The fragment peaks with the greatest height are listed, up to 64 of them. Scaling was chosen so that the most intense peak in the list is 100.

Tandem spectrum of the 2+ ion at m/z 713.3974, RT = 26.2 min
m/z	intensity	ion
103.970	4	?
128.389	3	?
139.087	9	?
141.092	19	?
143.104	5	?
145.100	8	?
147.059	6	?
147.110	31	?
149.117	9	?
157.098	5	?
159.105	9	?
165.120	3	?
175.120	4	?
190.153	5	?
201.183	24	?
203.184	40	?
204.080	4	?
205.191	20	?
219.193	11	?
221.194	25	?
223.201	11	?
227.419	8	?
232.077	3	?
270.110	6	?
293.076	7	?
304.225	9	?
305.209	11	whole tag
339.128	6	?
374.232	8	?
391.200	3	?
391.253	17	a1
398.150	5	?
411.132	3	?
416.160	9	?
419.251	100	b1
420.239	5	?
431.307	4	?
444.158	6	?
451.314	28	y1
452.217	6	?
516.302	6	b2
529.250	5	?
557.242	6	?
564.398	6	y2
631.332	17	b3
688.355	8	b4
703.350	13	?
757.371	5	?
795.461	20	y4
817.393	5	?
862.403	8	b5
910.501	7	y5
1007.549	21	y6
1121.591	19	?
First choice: (itraq8)-NPDGC(pam)LK(itraq8) - 0.90
Modifications: an iTRAQ 8-plex tag on the N-terminus, propionamide on C5 and an iTRAQ 8-plex tag on K7; Molecular formula: C47[13C]14H104N16[15N]2O18S; Precursor error: -7.3 ppm; Share of listed intensity explained: 39%; Cleavages seen: 6 of 6; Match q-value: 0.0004; Neutral mass: 1424.780 Da; Order taken from the database: none

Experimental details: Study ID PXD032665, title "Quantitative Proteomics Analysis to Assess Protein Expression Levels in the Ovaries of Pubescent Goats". Sample: Capra hircus. The sample: strain: Anhui white goat; material: ovary; itraq mix: prepubertal and pubertal ovaries. Proteins were digested with trypsin. Instrument for these spectra: Q Exactive HF.